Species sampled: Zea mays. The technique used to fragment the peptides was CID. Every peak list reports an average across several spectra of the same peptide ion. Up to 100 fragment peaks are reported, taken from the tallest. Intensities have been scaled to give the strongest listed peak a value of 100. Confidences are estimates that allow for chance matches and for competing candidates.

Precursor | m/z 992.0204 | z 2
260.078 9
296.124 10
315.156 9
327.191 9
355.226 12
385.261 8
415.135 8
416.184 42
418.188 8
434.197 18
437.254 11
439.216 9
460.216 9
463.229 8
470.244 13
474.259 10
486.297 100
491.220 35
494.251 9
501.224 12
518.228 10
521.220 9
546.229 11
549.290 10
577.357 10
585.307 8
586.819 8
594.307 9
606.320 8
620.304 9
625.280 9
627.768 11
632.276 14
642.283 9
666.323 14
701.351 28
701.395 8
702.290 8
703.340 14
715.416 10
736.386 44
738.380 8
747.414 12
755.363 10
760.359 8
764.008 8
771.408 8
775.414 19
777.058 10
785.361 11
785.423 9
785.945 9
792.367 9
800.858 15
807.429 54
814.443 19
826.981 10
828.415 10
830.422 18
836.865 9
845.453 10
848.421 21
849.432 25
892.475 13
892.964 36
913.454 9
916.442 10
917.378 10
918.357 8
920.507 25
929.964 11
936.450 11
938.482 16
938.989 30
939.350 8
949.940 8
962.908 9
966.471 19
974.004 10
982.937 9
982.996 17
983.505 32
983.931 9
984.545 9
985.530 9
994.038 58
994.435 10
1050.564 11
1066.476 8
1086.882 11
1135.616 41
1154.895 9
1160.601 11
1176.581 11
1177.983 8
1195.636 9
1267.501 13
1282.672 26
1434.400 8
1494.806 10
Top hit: AQSFGPIFSQLASYPTIR
ID confidence: 99%
Mods: none; Elemental formula: C92H139N23O26; Stretches of unproven order: A1-Q2, S3-F4, P6-I7, S9-Q10, S13-Y14, P15-R18
Peak labels:
416.184: b4-H2O
434.197: b4
463.229: a5
486.297: y4
491.220: b5
701.351: b7
736.386: y6
738.380: y13-NH3 2+
775.414: y14 2+
807.429: y7
830.422: b8-H2O
848.421: b8
892.475: y16 2+
920.507: y8
982.996: precursor-H2O 2+
983.505: precursor-NH3 2+
1135.616: y10
1176.581: b11
1282.672: y11